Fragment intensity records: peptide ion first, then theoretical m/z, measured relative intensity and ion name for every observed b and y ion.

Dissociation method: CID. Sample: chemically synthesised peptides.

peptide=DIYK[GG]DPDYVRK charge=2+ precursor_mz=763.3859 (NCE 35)
303.214 3 y2
389.216 1 y6(2+)
392.182 2 b3
402.282 3 y3
565.346 32 y4
567.799 10 y8(2+)
634.320 10 b4
649.330 49 y9(2+)
680.373 2 y5
690.333 5 b10(2+)
705.872 17 y10(2+)
749.346 40 b5
777.425 100 y6
892.452 26 y7
961.426 10 b7
1124.490 2 b8
1134.590 7 y8
1223.558 3 b9
1297.654 3 y9
1379.659 2 b10

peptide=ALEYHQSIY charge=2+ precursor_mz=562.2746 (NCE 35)
182.081 35 y1
185.128 5 b2
295.165 7 y2
314.171 3 b3
415.196 5 b7(2+)
470.214 5 y7(2+)
471.738 29 b8(2+)
477.234 2 b4
510.256 3 y4
526.756 2 y8(2+)
614.293 4 b5
647.315 3 y5
742.352 3 b6
810.378 8 y6
829.384 21 b7
939.421 18 y7
942.468 100 b8

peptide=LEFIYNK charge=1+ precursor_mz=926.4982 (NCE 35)
261.156 4 y2
390.202 43 b3
424.219 66 y3
503.286 24 b4
537.303 25 y4
666.350 20 b5
684.372 100 y5
780.393 12 b6
813.414 6 y6

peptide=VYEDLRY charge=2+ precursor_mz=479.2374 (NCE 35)
182.081 10 y1
263.139 36 b2
338.182 4 y2
388.701 8 b6(2+)
392.182 6 b3
429.703 6 y6(2+)
451.266 14 y3
507.209 5 b4
566.293 19 y4
620.293 1 b5
695.336 100 y5
776.394 13 b6
858.399 10 y6